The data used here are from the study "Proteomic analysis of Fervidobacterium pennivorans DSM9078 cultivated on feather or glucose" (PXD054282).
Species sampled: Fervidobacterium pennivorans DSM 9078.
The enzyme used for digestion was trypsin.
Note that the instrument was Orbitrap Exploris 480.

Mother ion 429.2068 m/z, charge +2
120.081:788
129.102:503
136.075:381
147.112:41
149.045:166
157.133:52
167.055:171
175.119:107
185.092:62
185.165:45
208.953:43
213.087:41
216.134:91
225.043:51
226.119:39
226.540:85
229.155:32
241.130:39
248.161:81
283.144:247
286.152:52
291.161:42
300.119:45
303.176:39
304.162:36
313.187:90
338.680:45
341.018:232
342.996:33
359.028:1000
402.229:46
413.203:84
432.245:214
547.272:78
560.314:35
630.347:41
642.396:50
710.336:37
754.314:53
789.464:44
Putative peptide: FYDPSKT (0.75)
Neutral mass: 856.399 Da
Matched peaks:
120.081:788 [Imm-F]
129.102:503 [none]
136.075:381 [Imm-Y]
147.112:41 [none]
149.045:166 [none]
157.133:52 [none]
167.055:171 [none]
175.119:107 [none]
185.092:62 [none]
185.165:45 [none]
208.953:43 [none]
213.087:41 [none]
216.134:91 [none]
225.043:51 [none]
226.119:39 [none]
226.540:85 [none]
229.155:32 [none]
241.130:39 [none]
248.161:81 [y2]
283.144:247 [a2]
286.152:52 [none]
291.161:42 [none]
300.119:45 [DPS internal]
303.176:39 [none]
304.162:36 [none]
313.187:90 [PSK internal]
338.680:45 [none]
341.018:232 [none]
342.996:33 [none]
359.028:1000 [none]
402.229:46 [none]
413.203:84 [none]
432.245:214 [y4]
547.272:78 [y5]
560.314:35 [none]
630.347:41 [none]
642.396:50 [none]
710.336:37 [y6]
754.314:53 [none]
789.464:44 [none]